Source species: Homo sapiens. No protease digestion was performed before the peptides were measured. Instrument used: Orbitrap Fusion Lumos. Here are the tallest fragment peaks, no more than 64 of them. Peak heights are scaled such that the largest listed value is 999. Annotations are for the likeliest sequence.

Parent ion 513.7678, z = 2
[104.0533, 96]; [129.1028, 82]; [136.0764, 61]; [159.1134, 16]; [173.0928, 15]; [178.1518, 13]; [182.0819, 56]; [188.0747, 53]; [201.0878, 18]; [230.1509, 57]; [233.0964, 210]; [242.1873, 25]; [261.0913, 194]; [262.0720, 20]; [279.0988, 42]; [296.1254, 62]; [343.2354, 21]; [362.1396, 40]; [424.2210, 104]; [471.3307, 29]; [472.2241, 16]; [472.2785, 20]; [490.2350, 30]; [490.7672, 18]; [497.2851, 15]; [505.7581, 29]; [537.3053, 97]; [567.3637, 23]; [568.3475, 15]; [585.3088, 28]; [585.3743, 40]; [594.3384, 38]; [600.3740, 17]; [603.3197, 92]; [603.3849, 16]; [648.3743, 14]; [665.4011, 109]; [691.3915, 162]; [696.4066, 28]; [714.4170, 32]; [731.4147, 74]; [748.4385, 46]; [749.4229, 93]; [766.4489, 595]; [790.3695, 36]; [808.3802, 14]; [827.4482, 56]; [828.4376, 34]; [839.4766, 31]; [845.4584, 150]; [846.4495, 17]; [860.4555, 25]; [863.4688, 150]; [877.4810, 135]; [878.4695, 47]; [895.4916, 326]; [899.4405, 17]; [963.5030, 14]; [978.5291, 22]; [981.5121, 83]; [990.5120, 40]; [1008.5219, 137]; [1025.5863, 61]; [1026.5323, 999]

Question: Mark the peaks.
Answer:
y1 +Y	182.0819
y2 +N	296.1254
y3 +K	424.2210
y4 +I	537.3053
y5 +K	665.4011
y6 +T	766.4489
y7 +E	895.4916
b2 +ME	261.0913
b3 +T	362.1396
b4 +K	490.2350
b5 +I	603.3197
b6 +K	731.4147
b7 +N	845.4584
y2-NH3	279.0988
y5-NH3	648.3743
y6-H2O	748.4385
y6-NH3	749.4229
y7-H2O	877.4810
y7-NH3	878.4695
b4-H2O	472.2241
b5-H2O	585.3088
b7-H2O	827.4482
b7-NH3	828.4376
a2	233.0964
prec	1026.5323
internal-TK	230.1509
internal-KI	242.1873
internal-TKI	343.2354
internal-TKIK	471.3307
internal-ETKI	472.2785
Imm-M	104.0533
Imm-Y	136.0764

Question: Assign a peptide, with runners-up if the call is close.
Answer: METKIKNY - secure

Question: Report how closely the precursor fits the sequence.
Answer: Calculation gives m/z 513.7681, hence an error of -0.5 ppm.

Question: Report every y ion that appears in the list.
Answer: y1, y2, y3, y4, y5, y6 and y7.

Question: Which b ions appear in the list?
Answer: b2, b3, b4, b5, b6 and b7.